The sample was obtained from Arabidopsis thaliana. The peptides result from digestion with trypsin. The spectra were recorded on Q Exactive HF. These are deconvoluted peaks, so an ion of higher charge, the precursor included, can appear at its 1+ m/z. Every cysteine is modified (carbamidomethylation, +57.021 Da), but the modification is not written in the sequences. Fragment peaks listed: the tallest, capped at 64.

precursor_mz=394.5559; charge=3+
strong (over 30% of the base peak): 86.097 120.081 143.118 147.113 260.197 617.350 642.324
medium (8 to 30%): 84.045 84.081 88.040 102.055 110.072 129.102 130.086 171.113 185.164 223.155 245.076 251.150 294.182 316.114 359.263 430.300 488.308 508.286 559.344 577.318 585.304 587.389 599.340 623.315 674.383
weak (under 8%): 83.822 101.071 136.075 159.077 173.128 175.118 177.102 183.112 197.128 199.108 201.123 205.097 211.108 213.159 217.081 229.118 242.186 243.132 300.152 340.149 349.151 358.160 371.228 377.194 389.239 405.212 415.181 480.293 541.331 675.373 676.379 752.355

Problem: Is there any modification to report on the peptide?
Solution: No modifications to list.

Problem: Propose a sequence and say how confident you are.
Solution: HLSGLDEAVIK
Conf.: secure

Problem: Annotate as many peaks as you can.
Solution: 84.045 [E-H2O immonium], 84.081 [K-NH3 immonium], 86.097 [L/I immonium], 88.040 [D immonium], 102.055 [E immonium], 110.072 [H immonium], 129.102 [y1-H2O], 130.086 [y1-NH3], 147.113 [y1], 223.155 [a2], 242.186 [y2-H2O], 251.150 [b2], 260.197 [y2], 316.114 [int. DEA], 340.149 [int. LDE-H2O], 358.160 [int. LDE], 359.263 [y3], 371.228 [int. LSGL], 377.194 [b4-H2O], 415.181 [int. GLDE], 430.300 [y4], 480.293 [a5], 508.286 [b5], 541.331 [y5-H2O], 559.344 [y5], 623.315 [b6], 752.355 [b7]

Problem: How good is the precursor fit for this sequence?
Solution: Calculated m/z 394.5557 implies an error of +0.6 ppm.

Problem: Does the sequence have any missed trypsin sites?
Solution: No missed sites.

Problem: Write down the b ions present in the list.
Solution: b2, b5, b6 and b7.

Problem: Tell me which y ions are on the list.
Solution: y1, y2, y3, y4 and y5.